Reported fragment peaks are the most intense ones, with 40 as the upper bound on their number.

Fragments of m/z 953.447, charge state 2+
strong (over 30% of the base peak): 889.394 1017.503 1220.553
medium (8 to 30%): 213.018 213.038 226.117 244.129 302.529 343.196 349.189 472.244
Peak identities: 226.117 -> b2-H2O, 244.129 -> b2, 343.196 -> b3, 349.189 -> y3, 472.244 -> b4, 889.394 -> b8, 1017.503 -> y10
ID: DKVESQSDPEAQTAAAMK
Reliability: 90%
Mods: none | Bonds covered: 5 of 17 | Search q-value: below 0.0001 | Neutral mass: 1904.879 Da | Residues whose order the peaks leave open: D1-K2, S5-D8, P9-A15, A16-K18

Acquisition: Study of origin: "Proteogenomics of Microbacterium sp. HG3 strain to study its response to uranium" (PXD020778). The sample was obtained from Microbacterium sp. Recorded for this sample: strain: HG3. Digestion: trypsin. The measurements were made on Q Exactive HF.